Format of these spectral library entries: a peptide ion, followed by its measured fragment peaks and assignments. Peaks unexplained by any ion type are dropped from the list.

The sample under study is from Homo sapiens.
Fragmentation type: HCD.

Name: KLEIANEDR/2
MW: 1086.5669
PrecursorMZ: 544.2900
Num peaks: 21
158.091 4 y1-NH3
175.118 41 y1
215.137 3 int(LE-CO)
224.175 8 b2-H2O
225.159 9 b2-NH3
242.184 10 b2
243.133 9 int(LE)
290.145 27 y2
353.216 12 b3-H2O
354.200 3 b3-NH3
371.227 8 b3
419.187 3 y3
533.228 14 y4
535.776 3 p-NH3 2+
555.344 3 b5
604.264 47 y5
700.322 3 y6-NH3
717.348 44 y6
828.380 19 y7-H2O
846.390 100 y7
959.473 65 y8
Assignment confidence: very likely

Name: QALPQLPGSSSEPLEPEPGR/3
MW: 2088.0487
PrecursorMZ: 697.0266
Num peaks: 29
101.071 26 a1
102.055 10 imm(E)
155.081 7 int(PG)
175.119 9 y1
183.149 23 int(LP-CO)
200.103 10 b2
211.144 25 int(LP)
226.119 28 int(PQ)
227.102 7 int(EP)
242.113 7 int(PGS)
278.148 13 y5 2+
312.166 6 y3-NH3
313.186 21 b3
329.193 35 y3
339.202 27 int(LPQ)
340.187 22 int(EPL)
447.737 34 y8 2+
521.276 7 b5-NH3
538.295 10 b5
555.288 100 y5
633.367 9 b6-H2O
651.383 36 b6
666.315 8 y6-H2O
684.329 22 y6
719.844 17 y14 2+
720.347 20 y14 2+ 13C
894.467 88 y8
1177.577 7 b12-H2O
1195.603 5 b12
Assignment confidence: near certain

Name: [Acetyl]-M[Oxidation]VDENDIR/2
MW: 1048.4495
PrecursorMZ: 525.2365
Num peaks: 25
158.094 1 y1-NH3
162.060 9 a1
175.121 10 y1
187.110 3 int(VD-CO)
190.055 100 b1
215.104 5 int(VD)
245.079 2 int(DE)
288.205 49 y2
289.125 2 b2
340.152 3 b3-CH4SO
344.149 2 int(VDE)
403.234 2 y3
474.150 2 int(DEND)
493.237 6 p-CH4SO 2+
500.249 1 y4-NH3
517.279 8 y4
628.310 5 y5-H2O
646.321 30 y5
698.270 4 b6-CH4SO
743.342 2 y6-H2O
744.327 2 y6-NH3
761.346 51 y6
842.410 3 y7-H2O
843.393 3 y7-NH3
860.417 70 y7
Assignment confidence: near certain